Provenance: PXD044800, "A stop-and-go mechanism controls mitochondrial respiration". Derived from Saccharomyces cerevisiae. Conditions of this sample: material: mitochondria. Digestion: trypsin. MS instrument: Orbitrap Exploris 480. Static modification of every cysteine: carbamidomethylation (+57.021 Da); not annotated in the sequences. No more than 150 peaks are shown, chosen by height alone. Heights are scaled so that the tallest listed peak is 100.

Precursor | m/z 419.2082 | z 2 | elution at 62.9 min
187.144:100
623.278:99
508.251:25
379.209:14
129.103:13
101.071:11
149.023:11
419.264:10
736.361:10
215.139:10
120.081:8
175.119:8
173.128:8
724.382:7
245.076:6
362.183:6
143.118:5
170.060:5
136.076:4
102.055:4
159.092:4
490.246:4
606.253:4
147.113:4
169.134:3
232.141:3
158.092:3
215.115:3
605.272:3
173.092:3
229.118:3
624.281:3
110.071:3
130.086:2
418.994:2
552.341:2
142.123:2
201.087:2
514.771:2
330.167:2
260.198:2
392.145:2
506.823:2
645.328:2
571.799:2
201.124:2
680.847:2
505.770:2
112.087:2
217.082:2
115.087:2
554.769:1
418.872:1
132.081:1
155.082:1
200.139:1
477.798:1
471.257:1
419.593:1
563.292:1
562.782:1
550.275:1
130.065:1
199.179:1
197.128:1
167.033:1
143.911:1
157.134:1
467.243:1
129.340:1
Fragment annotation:
m/z 187.14: a2
m/z 623.28: y5
m/z 508.25: y4
m/z 379.21: y3
m/z 736.36: y6
m/z 215.14: b2
m/z 120.08: imm F
m/z 175.12: y1
m/z 245.08: internal-DE
m/z 362.18: y3-NH3
m/z 102.06: imm E
m/z 490.25: y4-H2O
m/z 606.25: y5-NH3
m/z 232.14: y2
m/z 158.09: y1-NH3
m/z 215.12: y2-NH3
m/z 605.27: y5-H2O
m/z 229.12: internal-LD
m/z 624.28: y5+i
m/z 330.17: b3
m/z 392.15: internal-DEF
m/z 201.12: internal-LD-CO
m/z 112.09: imm R-NH3
m/z 217.08: internal-DE-CO
m/z 197.13: b2-H2O
Best hit: TLDEFGR 99%
Mods: none
Error: -1.2 ppm
Bond coverage: 6 of 6
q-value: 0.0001
Protein: Small ribosomal subunit protein uS9m (MRPS9, P38120)
Protein's organism: Saccharomyces cerevisiae
Measured neutral mass: 836.402 Da
Order taken from the database: none